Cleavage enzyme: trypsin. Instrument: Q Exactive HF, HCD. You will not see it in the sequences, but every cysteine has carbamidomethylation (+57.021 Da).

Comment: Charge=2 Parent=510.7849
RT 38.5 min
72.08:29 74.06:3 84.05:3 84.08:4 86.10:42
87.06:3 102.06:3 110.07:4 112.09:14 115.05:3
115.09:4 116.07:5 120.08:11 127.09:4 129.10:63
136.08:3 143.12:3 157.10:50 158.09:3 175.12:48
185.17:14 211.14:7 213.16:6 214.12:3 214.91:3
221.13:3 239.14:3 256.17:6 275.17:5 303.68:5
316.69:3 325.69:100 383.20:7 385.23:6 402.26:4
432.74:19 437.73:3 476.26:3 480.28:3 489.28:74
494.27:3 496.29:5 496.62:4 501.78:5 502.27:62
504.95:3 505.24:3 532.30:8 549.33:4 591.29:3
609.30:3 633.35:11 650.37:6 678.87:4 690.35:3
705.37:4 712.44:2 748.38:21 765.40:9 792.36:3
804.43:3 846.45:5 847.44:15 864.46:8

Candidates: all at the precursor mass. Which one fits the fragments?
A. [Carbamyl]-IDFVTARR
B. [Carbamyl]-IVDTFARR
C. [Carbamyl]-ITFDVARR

B
Count the b and y ions that match: 7 for A, 14 for B and 7 for C.

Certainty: strong
What each peak is: 175.12 y1 | 402.26 y3 | 549.33 y4 | 275.17 y4²⁺ | 650.37 y5 | 325.69 y5²⁺ | 765.40 y6 | 383.20 y6²⁺ | 864.46 y7 | 432.74 y7²⁺ | 157.10 b1 | 256.17 b2 | 690.35 b6 | 846.45 b7 | 158.09 y1-NH3 | 385.23 y3-NH3 | 532.30 y4-NH3 | 633.35 y5-NH3 | 316.69 y5-H2O²⁺ | 748.38 y6-NH3 | 847.44 y7-NH3 | 129.10 a1 | 501.78 parent-H2O²⁺ | 502.27 parent-NH3²⁺ | 476.26 int(TFAR) | 72.08 V immonium | 74.06 T immonium | 86.10 L/I immonium | 112.09 R-NH3 immonium | 120.08 F immonium